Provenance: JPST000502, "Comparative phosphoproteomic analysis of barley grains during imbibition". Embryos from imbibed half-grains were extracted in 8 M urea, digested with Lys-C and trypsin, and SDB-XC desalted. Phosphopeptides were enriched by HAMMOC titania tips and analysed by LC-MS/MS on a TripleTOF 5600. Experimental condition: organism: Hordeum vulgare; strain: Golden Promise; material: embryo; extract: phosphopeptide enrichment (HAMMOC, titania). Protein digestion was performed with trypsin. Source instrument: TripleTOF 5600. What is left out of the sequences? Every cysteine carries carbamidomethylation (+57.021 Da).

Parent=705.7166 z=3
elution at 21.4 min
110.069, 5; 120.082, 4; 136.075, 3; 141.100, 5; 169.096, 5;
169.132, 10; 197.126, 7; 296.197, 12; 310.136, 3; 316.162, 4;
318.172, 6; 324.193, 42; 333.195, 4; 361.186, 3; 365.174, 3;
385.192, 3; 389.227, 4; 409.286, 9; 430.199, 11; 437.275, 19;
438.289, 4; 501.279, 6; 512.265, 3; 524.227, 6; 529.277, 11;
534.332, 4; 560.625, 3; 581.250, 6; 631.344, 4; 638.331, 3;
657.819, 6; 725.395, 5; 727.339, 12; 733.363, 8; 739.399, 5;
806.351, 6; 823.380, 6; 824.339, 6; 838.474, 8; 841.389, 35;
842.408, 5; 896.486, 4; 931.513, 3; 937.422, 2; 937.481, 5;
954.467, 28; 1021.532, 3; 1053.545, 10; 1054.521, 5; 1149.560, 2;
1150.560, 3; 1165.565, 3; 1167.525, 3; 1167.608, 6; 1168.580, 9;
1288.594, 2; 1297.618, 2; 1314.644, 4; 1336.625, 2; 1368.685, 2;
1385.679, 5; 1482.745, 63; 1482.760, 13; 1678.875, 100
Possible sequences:
1. (-17.03)-QLVLPVPAFNVINGGSHAGNK [99%]
Modifications: cyclisation to pyroglutamate on the N-terminus
Monoisotopic mass: 2114.1273 Da
Matched intensity: 72%
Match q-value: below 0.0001
Order taken from the database: Q1-V3, G14-A18, G19-K21
Labelled peaks:
110.069, 5 immonium H; 120.082, 4 immonium F; 136.075, 3 n/a; 141.100, 5 internal-PA-28; 169.096, 5 internal-PA;
169.132, 10 n/a; 197.126, 7 a2; 296.197, 12 a3; 310.136, 3 n/a; 316.162, 4 n/a;
318.172, 6 y3; 324.193, 42 b3; 333.195, 4 n/a; 361.186, 3 internal-FNV; 365.174, 3 n/a;
385.192, 3 n/a; 389.227, 4 n/a; 409.286, 9 n/a; 430.199, 11 n/a; 437.275, 19 b4;
438.289, 4 n/a; 501.279, 6 n/a; 512.265, 3 n/a; 524.227, 6 n/a; 529.277, 11 internal-PAFNV;
534.332, 4 b5; 560.625, 3 n/a; 581.250, 6 n/a; 631.344, 4 n/a; 638.331, 3 n/a;
657.819, 6 y13^2; 725.395, 5 n/a; 727.339, 12 y8; 733.363, 8 y15-17^2; 739.399, 5 n/a;
806.351, 6 n/a; 823.380, 6 y9-18; 824.339, 6 n/a; 838.474, 8 n/a; 841.389, 35 y9;
842.408, 5 n/a; 896.486, 4 y18^2; 931.513, 3 b9-17; 937.422, 2 n/a; 937.481, 5 y19-17^2;
954.467, 28 y10; 1021.532, 3 n/a; 1053.545, 10 y11; 1054.521, 5 n/a; 1149.560, 2 y12-18;
1150.560, 3 y12-17; 1165.565, 3 n/a; 1167.525, 3 n/a; 1167.608, 6 y12; 1168.580, 9 n/a;
1288.594, 2 n/a; 1297.618, 2 y13-17; 1314.644, 4 y13; 1336.625, 2 n/a; 1368.685, 2 y14-17;
1385.679, 5 y14; 1482.745, 63 y15; 1482.760, 13 n/a; 1678.875, 100 y17